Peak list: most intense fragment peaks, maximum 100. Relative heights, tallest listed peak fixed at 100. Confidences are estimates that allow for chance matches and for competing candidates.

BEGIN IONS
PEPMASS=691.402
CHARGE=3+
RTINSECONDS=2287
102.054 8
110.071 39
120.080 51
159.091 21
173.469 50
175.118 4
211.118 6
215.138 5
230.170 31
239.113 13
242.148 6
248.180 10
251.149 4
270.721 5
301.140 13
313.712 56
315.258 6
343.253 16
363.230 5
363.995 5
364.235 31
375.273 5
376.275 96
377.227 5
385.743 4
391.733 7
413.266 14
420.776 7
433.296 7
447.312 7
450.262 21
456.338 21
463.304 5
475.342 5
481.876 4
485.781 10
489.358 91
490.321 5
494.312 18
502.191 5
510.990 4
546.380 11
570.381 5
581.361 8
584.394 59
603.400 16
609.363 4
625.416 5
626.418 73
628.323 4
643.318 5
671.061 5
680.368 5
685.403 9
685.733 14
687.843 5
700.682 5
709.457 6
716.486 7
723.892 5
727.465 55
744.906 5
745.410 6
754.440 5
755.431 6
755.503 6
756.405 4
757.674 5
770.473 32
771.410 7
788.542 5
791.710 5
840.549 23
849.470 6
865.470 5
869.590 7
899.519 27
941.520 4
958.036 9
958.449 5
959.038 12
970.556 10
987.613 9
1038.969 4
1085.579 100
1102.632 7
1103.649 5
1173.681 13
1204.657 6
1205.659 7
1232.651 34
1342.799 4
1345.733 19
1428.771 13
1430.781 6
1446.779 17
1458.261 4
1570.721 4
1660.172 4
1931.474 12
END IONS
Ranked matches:
- [TMT6plex]-ILQWEADFLTHLK[TMT6plex] (near certain)
PTMs: a TMT 6/10/11-plex tag on the N-terminus and a TMT 6/10/11-plex tag on K13 | Formula: C93[13C]8H156N20[15N]2O24 | Explained intensity: 72% | From protein: ATP synthase subunit alpha (CTHT_0073120, G0SHR7) | Order taken from the database: none
What each peak is:
376.275 y1
489.358 y2
626.418 y3
313.712 y3^2
727.465 y4
364.235 y4^2
840.549 y5
420.776 y5^2
987.613 y6
494.312 y6^2
1102.632 y7
1173.681 y8
744.906 y10^2
865.470 y12^2
343.253 b1
456.338 b2
584.394 b3
770.473 b4
899.519 b5
970.556 b6
1085.579 b7
1232.651 b8
1345.733 b9
1446.779 b10
709.457 y4-H2O
1428.771 b10-H2O
315.258 a1
1204.657 a8
685.403 precursor-H2O^3
211.118 internal-TH-CO
215.138 internal-LT
239.113 internal-TH
242.148 internal-LQ
251.149 internal-HL
502.191 internal-WEAD
102.054 E immonium
110.071 H immonium
120.080 F immonium
159.091 W immonium
230.170 intact tag
685.733 precursor-H2O^3 isotope
745.410 y10^2 isotope
1205.659 a8 isotope

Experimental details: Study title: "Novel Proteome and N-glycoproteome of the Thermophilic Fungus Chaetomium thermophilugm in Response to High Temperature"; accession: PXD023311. The sample originates from Thermochaetoides thermophila. Conditions of this sample: strain: CGMCC 3.17990; material: mycelium; medium: CCM medium; time: 3 days growth; temperature: 30, 50 and 55 °C mixed in one TMT set; fraction: 17. Cleaved with trypsin. Instrument: Q Exactive Plus; fragmentation: HCD.